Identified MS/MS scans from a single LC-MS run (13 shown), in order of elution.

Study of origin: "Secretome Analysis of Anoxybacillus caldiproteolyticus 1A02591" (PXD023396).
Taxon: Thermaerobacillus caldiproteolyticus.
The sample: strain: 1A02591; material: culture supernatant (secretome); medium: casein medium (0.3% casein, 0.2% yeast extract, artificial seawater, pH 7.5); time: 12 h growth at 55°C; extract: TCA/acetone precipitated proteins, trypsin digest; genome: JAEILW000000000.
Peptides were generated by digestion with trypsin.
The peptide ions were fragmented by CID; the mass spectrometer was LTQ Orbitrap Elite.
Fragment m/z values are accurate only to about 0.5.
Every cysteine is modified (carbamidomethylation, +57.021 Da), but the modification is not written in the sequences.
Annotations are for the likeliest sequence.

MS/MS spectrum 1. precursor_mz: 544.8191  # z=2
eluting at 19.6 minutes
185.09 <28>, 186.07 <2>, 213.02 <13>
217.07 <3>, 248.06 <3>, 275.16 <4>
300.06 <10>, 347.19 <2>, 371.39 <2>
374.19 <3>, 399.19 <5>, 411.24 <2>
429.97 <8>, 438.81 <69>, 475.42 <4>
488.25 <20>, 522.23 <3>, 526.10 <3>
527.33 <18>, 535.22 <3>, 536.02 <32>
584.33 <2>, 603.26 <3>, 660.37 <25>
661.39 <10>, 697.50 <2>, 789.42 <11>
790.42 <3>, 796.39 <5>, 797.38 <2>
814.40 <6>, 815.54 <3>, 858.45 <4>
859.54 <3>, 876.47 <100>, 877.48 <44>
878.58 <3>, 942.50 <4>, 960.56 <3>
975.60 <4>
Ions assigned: [(185.09, "a(2)"), (213.02, "b(2)"), (275.16, "y(2)"), (300.06, "b(3)"), (374.19, "y(3)"), (411.24, "b(4)-H2O"), (429.97, "y(8)-H2O^2"), (438.81, "y(8)^2"), (475.42, "y(4)"), (488.25, "y(9)^2"), (536.02, "parent-H2O^2"), (603.26, "y(5)"), (660.37, "y(6)"), (661.39, "y(6) iso1"), (789.42, "y(7)"), (790.42, "y(7) iso1"), (796.39, "b(8)-H2O"), (814.40, "b(8)"), (815.54, "b(8) iso1"), (858.45, "y(8)-H2O"), (859.54, "y(8)-H2O iso1"), (876.47, "y(8)"), (877.48, "y(8) iso1"), (942.50, "b(9)"), (975.60, "y(9)")]
Best hit: LVSEGQTVKK (0.99)
Error: -0.1 ppm | Cleavages seen: 9 of 9 | Taxon: Thermaerobacillus caldiproteolyticus

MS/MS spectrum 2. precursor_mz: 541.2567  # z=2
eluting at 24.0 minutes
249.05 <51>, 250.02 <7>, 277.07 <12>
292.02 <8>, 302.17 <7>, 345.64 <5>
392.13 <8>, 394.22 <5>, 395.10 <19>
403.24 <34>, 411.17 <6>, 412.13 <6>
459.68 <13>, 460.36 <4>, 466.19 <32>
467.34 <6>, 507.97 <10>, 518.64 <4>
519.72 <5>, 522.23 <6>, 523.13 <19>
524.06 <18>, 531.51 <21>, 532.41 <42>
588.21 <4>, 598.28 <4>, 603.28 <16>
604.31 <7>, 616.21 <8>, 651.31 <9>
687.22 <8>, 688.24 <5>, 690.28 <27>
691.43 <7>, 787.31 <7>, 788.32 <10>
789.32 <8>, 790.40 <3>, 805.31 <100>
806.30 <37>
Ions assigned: [(249.05, "a(2)"), (277.07, "b(2)"), (302.17, "y(5)^2"), (345.64, "y(6)^2"), (392.13, "b(3)"), (395.10, "y(3)"), (403.24, "y(7)^2"), (459.68, "y(8)^2"), (466.19, "y(4)"), (467.34, "y(4) iso1"), (532.41, "parent-H2O^2"), (588.21, "a(5)"), (598.28, "b(5)-H2O"), (603.28, "y(5)"), (604.31, "y(5) iso1"), (616.21, "b(5)"), (687.22, "b(6)"), (690.28, "y(6)"), (691.43, "y(6) iso1"), (787.31, "y(7)-H2O"), (788.32, "y(7)-NH3"), (805.31, "y(7)"), (806.30, "y(7) iso1")]
Best hit: YIDSHAGYR (0.99)
Error: -0.0 ppm | Cleavages seen: 6 of 8 | Taxon: Thermaerobacillus caldiproteolyticus

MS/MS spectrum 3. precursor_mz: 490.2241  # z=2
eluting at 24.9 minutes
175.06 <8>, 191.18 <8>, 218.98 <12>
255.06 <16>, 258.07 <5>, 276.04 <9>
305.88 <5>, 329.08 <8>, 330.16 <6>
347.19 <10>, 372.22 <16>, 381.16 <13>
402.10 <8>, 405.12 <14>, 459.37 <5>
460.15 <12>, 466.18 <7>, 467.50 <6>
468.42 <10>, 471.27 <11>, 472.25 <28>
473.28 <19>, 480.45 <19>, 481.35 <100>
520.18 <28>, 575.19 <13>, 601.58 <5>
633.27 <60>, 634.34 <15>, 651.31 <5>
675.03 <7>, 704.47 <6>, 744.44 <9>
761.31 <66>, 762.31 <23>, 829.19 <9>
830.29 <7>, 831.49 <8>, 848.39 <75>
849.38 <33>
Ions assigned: [(191.18, "a(2)"), (218.98, "b(2)"), (258.07, "y(2)-H2O"), (276.04, "y(2)"), (329.08, "b(3)-H2O"), (347.19, "b(3)"), (381.16, "y(6)^2"), (405.12, "y(3)"), (460.15, "b(4)"), (481.35, "parent-H2O^2"), (520.18, "y(4)"), (575.19, "b(5)"), (633.27, "y(5)"), (634.34, "y(5) iso1"), (761.31, "y(6)"), (762.31, "y(6) iso1"), (848.39, "y(7)"), (849.38, "y(7) iso1")]
Best hit: MSQLDEEK (0.99)
Error: +0.9 ppm | Cleavages seen: 6 of 7 | Taxon: Thermaerobacillus caldiproteolyticus

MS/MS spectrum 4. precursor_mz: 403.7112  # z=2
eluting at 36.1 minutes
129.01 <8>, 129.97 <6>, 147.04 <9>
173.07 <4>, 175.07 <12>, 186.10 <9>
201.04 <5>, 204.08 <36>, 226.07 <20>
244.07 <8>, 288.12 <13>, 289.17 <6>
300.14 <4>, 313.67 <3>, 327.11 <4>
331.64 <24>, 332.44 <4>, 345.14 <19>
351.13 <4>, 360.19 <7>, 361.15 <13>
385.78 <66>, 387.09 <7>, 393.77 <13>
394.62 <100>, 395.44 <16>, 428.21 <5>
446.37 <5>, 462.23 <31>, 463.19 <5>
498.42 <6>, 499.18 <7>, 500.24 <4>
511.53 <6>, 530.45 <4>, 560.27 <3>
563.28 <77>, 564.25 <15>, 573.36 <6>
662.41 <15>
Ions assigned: [(175.07, "y(1)"), (226.07, "b(3)-H2O"), (244.07, "b(3)"), (327.11, "b(4)-H2O"), (331.64, "y(5)^2"), (345.14, "b(4)"), (361.15, "y(2)"), (394.62, "parent-H2O^2"), (428.21, "b(5)-H2O"), (462.23, "y(3)"), (463.19, "y(3) iso1"), (563.28, "y(4)"), (564.25, "y(4) iso1"), (662.41, "y(5)")]
Best hit: GSVTTWR (0.99)
Error: -0.5 ppm | Cleavages seen: 5 of 6

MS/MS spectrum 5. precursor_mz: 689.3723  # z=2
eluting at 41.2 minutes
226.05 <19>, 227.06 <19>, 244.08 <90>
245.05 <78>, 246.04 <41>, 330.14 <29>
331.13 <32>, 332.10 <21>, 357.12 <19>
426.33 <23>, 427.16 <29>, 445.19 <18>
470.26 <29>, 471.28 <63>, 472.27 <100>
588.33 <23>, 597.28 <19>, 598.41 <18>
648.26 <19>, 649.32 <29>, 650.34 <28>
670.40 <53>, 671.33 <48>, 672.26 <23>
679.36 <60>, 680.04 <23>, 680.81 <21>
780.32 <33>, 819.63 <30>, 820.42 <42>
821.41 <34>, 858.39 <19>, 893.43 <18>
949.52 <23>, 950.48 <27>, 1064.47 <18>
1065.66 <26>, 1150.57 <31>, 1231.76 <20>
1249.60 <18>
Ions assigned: [(357.12, "b(3)"), (780.32, "y(6)"), (858.39, "b(7)-NH3"), (893.43, "y(7)"), (1150.57, "y(9)"), (1231.76, "b(10)"), (1249.60, "y(10)")]
Best hit: KVEQIYNNIEK (0.90)
Error: +0.0 ppm | Cleavages seen: 6 of 10 | Taxon: Thermaerobacillus caldiproteolyticus

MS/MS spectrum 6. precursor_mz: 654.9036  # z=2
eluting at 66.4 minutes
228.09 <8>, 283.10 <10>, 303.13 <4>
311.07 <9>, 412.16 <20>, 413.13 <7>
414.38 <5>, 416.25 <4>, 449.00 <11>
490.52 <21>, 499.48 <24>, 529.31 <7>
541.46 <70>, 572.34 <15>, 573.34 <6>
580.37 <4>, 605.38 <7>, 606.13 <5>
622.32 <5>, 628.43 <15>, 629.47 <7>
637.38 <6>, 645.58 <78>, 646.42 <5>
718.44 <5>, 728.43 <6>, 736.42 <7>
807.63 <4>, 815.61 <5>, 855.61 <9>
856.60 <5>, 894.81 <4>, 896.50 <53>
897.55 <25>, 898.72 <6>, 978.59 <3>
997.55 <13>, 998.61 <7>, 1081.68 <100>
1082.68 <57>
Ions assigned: [(228.09, "b(2)"), (303.13, "y(3)"), (416.25, "y(4)"), (529.31, "y(5)"), (541.46, "y(10)^2"), (605.38, "y(11)^2"), (628.43, "y(6)"), (629.47, "y(6) iso1"), (645.58, "parent-H2O^2"), (855.61, "y(8)"), (856.60, "y(8) iso1"), (978.59, "a(9)"), (1081.68, "y(10)"), (1082.68, "y(10) iso1")]
Best hit: VKPENIVLIGAR (0.99)
Error: +0.1 ppm | Cleavages seen: 7 of 11 | Taxon: Thermaerobacillus caldiproteolyticus

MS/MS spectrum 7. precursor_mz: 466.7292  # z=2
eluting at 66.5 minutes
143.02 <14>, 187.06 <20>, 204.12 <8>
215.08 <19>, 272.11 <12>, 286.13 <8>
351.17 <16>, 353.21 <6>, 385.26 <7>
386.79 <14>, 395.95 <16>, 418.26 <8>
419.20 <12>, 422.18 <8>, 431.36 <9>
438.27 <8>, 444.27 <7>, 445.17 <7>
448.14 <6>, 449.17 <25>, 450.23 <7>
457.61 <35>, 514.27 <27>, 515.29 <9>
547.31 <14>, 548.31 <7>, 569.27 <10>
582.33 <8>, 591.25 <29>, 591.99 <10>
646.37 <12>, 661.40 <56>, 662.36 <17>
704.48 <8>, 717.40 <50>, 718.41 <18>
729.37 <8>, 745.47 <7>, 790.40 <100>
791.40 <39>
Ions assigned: [(143.02, "b(2)"), (187.06, "y(2)-NH3"), (204.12, "y(2)"), (272.11, "b(3)"), (351.17, "y(3)"), (386.79, "y(6)-H2O^2"), (395.95, "y(6)^2"), (419.20, "b(4)"), (431.36, "y(7)^2"), (457.61, "parent-H2O^2"), (514.27, "y(4)"), (515.29, "y(4) iso1"), (582.33, "b(5)"), (661.40, "y(5)"), (662.36, "y(5) iso1"), (729.37, "b(6)"), (790.40, "y(6)"), (791.40, "y(6) iso1")]
Best hit: AAEFYFGK (0.99)
Error: -0.1 ppm | Cleavages seen: 6 of 7 | Taxon: Thermaerobacillus caldiproteolyticus

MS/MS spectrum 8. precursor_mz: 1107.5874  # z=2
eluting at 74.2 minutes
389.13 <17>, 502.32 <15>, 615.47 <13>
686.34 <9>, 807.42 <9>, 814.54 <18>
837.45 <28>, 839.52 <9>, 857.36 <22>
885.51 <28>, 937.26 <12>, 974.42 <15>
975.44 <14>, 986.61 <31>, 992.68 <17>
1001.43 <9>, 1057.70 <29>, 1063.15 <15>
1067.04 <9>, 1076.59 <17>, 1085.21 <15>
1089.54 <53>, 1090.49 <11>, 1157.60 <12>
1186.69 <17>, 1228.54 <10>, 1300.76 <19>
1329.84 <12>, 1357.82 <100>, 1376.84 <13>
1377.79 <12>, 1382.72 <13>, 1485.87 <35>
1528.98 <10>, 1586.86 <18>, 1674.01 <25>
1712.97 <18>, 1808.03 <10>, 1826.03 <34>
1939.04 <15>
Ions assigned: [(389.13, "y(3)"), (502.32, "y(4)"), (615.47, "y(5)"), (686.34, "y(6)"), (814.54, "y(7)"), (837.45, "y(16)^2"), (839.52, "b(8)-H2O"), (857.36, "b(8)"), (885.51, "y(8)"), (986.61, "y(9)"), (992.68, "y(19)-H2O^2"), (1001.43, "y(19)^2"), (1057.70, "y(10)"), (1157.60, "b(11)"), (1186.69, "y(11)"), (1228.54, "b(12)"), (1300.76, "y(12)"), (1357.82, "y(13)"), (1382.72, "b(14)-H2O"), (1485.87, "y(14)"), (1586.86, "y(15)"), (1674.01, "y(16)"), (1712.97, "b(17)"), (1808.03, "b(18)-H2O"), (1826.03, "b(18)"), (1939.04, "b(19)")]
Best hit: LVQEASTQGNEATAQALIIEK (0.99)
Error: +2.8 ppm | Cleavages seen: 16 of 20 | Taxon: Thermaerobacillus caldiproteolyticus

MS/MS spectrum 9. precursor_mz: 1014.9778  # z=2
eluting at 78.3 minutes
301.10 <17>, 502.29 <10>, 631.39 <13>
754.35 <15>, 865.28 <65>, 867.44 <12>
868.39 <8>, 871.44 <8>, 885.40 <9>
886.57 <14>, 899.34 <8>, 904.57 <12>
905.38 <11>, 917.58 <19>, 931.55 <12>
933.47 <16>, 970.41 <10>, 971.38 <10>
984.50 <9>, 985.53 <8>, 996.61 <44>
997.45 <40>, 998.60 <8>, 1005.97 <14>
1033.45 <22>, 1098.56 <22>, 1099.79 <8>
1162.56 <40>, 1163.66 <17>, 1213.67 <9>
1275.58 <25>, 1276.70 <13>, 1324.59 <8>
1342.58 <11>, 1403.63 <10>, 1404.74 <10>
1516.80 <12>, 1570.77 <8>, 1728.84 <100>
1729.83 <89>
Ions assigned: [(301.10, "b(2)"), (502.29, "y(4)"), (631.39, "y(5)"), (754.35, "b(6)"), (865.28, "y(14)^2"), (867.44, "b(7)"), (868.39, "b(7) iso1"), (904.57, "y(7)"), (933.47, "y(15)^2"), (996.61, "b(8)"), (1005.97, "parent-H2O^2"), (1033.45, "y(8)"), (1162.56, "y(9)"), (1163.66, "y(9) iso1"), (1275.58, "y(10)"), (1276.70, "y(10) iso1"), (1403.63, "y(11)"), (1404.74, "y(11) iso1"), (1516.80, "y(12)"), (1728.84, "y(14)"), (1729.83, "y(14) iso1")]
Best hit: YHPDLQIEECIENVNR (0.99)
Error: +1.9 ppm | Cleavages seen: 10 of 15 | Taxon: Thermaerobacillus caldiproteolyticus

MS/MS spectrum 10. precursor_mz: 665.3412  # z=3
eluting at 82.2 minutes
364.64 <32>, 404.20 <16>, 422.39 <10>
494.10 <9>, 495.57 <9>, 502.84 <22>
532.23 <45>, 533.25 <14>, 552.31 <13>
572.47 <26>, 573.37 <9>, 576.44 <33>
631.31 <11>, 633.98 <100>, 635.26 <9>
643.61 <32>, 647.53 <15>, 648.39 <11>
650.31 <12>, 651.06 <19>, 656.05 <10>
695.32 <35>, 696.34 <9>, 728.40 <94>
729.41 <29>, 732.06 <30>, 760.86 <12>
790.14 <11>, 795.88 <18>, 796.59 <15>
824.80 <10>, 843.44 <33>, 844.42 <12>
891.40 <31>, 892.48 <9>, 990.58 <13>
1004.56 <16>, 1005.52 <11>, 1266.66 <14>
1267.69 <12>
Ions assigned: [(364.64, "y(8)^2"), (404.20, "y(4)"), (422.39, "y(9)^2"), (495.57, "y(10)^2"), (502.84, "b(10)^2"), (532.23, "y(6)"), (533.25, "y(6) iso1"), (552.31, "y(11)^2"), (576.44, "b(11)^2"), (631.31, "y(7)"), (633.98, "b(12)^2"), (650.31, "y(13)^2"), (695.32, "b(7)"), (696.34, "b(7) iso1"), (728.40, "y(8)"), (729.41, "y(8) iso1"), (732.06, "b(14)^2"), (760.86, "b(15)^2"), (795.88, "b(16)^2"), (824.80, "b(17)^2"), (843.44, "y(9)"), (844.42, "y(9) iso1"), (891.40, "b(9)"), (892.48, "b(9) iso1"), (990.58, "y(10)"), (1004.56, "b(10)"), (1005.52, "b(10) iso1"), (1266.66, "b(12)"), (1267.69, "b(12) iso1")]
Best hit: SANEHGVPVIFDPVGAGATR (0.99)
Error: +0.0 ppm | Cleavages seen: 10 of 19 | Taxon: Thermaerobacillus caldiproteolyticus

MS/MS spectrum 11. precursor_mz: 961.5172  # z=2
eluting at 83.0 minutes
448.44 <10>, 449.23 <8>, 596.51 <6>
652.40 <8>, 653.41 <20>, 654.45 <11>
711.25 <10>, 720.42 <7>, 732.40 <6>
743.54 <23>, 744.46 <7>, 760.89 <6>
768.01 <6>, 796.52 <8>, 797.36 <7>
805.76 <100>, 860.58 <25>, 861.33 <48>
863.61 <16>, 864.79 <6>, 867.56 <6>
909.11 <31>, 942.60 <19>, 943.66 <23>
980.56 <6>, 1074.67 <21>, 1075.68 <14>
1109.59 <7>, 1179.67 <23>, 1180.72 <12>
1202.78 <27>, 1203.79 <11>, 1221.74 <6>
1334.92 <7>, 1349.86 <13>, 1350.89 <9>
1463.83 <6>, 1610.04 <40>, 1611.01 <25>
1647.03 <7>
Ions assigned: [(720.42, "b(6)"), (743.54, "y(6)"), (744.46, "y(6) iso1"), (796.52, "y(13)-H2O^2"), (805.76, "y(13)^2"), (860.58, "y(14)-H2O^2"), (942.60, "y(8)-NH3"), (1074.67, "y(9)"), (1075.68, "y(9) iso1"), (1179.67, "b(10)"), (1180.72, "b(10) iso1"), (1202.78, "y(10)"), (1203.79, "y(10) iso1"), (1349.86, "y(11)"), (1350.89, "y(11) iso1"), (1610.04, "y(13)"), (1611.01, "y(13) iso1"), (1647.03, "b(14)")]
Best hit: AIQPYFKDTDIQLIEK (0.90)
Error: +0.1 ppm | Cleavages seen: 6 of 15 | Taxon: Thermaerobacillus caldiproteolyticus

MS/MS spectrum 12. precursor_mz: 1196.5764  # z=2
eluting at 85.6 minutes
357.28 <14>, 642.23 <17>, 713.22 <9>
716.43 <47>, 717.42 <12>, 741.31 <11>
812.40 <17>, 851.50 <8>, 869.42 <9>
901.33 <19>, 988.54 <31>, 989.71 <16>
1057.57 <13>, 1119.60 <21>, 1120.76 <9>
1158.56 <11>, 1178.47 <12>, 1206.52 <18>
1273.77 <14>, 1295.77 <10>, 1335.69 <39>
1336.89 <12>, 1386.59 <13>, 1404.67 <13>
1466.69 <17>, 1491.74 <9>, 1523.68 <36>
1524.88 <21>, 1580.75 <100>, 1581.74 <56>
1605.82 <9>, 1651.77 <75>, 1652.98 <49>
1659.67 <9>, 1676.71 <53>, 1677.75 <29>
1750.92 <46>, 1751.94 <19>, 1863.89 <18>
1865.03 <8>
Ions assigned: [(357.28, "y(3)"), (642.23, "b(7)"), (716.43, "y(6)"), (717.42, "y(6) iso1"), (741.31, "b(8)"), (812.40, "b(9)"), (851.50, "b(10)-H2O"), (869.42, "b(10)"), (901.33, "y(8)"), (988.54, "y(9)"), (989.71, "y(9) iso1"), (1057.57, "b(12)"), (1119.60, "y(10)"), (1120.76, "y(10) iso1"), (1158.56, "a(13)"), (1206.52, "y(11)"), (1335.69, "y(12)"), (1386.59, "b(15)-H2O"), (1404.67, "b(15)"), (1466.69, "y(13)"), (1491.74, "b(16)"), (1523.68, "y(14)"), (1524.88, "y(14) iso1"), (1580.75, "y(15)"), (1581.74, "y(15) iso1"), (1605.82, "b(17)"), (1651.77, "y(16)"), (1659.67, "b(18)-NH3"), (1676.71, "b(18)"), (1677.75, "b(18) iso1"), (1750.92, "y(17)"), (1751.94, "y(17) iso1"), (1863.89, "y(18)"), (1865.03, "y(18) iso1")]
Best hit: AGDGEVIVAGGMESMSNAPYVLPK (0.99)
Error: -2.8 ppm | Cleavages seen: 14 of 23 | Taxon: Thermaerobacillus caldiproteolyticus

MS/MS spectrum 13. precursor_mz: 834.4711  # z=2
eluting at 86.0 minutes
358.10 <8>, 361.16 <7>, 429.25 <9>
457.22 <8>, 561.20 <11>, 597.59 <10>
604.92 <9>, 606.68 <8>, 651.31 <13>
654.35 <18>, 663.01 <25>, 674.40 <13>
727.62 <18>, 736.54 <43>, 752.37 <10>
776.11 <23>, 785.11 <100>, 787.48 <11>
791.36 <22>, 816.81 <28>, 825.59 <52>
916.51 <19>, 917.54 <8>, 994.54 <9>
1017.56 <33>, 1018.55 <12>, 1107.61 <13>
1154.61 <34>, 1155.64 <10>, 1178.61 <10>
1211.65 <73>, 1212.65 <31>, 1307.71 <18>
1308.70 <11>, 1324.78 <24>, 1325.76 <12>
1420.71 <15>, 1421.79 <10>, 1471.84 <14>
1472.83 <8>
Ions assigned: [(361.16, "y(3)"), (429.25, "a(4)"), (457.22, "b(4)"), (561.20, "y(5)"), (606.68, "y(11)^2"), (651.31, "b(6)"), (663.01, "y(12)^2"), (674.40, "y(6)"), (727.62, "y(13)-H2O^2"), (736.54, "y(13)^2"), (752.37, "b(7)"), (776.11, "y(14)-H2O^2"), (785.11, "y(14)^2"), (787.48, "y(7)"), (825.59, "parent-H2O^2"), (916.51, "y(8)"), (917.54, "y(8) iso1"), (994.54, "b(9)"), (1017.56, "y(9)"), (1018.55, "y(9) iso1"), (1107.61, "b(10)"), (1154.61, "y(10)"), (1155.64, "y(10) iso1"), (1178.61, "b(11)"), (1211.65, "y(11)"), (1212.65, "y(11) iso1"), (1307.71, "b(12)"), (1308.70, "b(12) iso1"), (1324.78, "y(12)"), (1325.76, "y(12) iso1"), (1420.71, "b(13)"), (1421.79, "b(13) iso1"), (1471.84, "y(13)"), (1472.83, "y(13) iso1")]
Best hit: VPFIGHTEILAELTK (0.99)
Error: -1.1 ppm | Cleavages seen: 13 of 14 | Taxon: Thermaerobacillus caldiproteolyticus